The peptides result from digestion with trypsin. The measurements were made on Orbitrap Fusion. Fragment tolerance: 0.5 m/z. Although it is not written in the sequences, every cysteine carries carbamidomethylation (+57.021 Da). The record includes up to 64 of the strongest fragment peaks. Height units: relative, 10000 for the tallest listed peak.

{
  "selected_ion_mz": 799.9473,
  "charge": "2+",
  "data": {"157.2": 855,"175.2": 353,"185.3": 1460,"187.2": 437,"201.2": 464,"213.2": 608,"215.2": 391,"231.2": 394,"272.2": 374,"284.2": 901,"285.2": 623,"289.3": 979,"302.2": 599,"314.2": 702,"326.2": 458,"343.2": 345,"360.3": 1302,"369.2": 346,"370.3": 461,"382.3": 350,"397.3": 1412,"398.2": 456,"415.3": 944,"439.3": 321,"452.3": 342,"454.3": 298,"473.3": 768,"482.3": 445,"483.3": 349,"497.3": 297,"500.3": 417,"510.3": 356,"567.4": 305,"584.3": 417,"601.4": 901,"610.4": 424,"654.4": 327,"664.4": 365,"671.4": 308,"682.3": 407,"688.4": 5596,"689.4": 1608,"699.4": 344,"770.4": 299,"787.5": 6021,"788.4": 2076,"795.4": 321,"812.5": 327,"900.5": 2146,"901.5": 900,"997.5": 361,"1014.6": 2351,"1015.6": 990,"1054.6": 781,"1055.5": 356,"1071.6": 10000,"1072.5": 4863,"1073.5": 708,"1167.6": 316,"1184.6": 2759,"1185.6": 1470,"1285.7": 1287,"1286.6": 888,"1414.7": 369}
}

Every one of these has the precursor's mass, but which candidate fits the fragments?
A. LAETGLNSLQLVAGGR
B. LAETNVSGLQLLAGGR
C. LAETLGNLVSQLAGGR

C (LAETLGNLVSQLAGGR). b and y ions matched in the spectrum: 12 for A, 10 for B and 18 for C.

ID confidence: 0.99
Annotated peaks:
1071.6 → y11+
787.5 → y8+
688.4 → y7+
1072.5 → y11+ iso1
1184.6 → y12+
1014.6 → y10+
900.5 → y9+
788.4 → y8+ iso1
689.4 → y7+ iso1
1185.6 → y12+ iso1
185.3 → b2+
397.3 → b4-H2O+
360.3 → y4+
1285.7 → y13+
1015.6 → y10+ iso1
289.3 → y3+
415.3 → b4+
601.4 → y6+
901.5 → y9+ iso1
1286.6 → y13+ iso1
157.2 → a2+ or y1-H2O+
1054.6 → y11-NH3+
473.3 → y5+
314.2 → b3+
500.3 → a5+
584.3 → y6-NH3+
682.3 → b7-NH3+
215.2 → y2-NH3+
272.2 → y3-NH3+
1414.7 → y14+
997.5 → y10-NH3+
510.3 → b5-H2O+
1055.5 → y11-NH3+ iso1
175.2 → y1+
343.2 → y4-NH3+
699.4 → b7+
812.5 → b8+
795.4 → b8-NH3+
1167.6 → y12-NH3+
567.4 → b6-H2O+
770.4 → y8-NH3+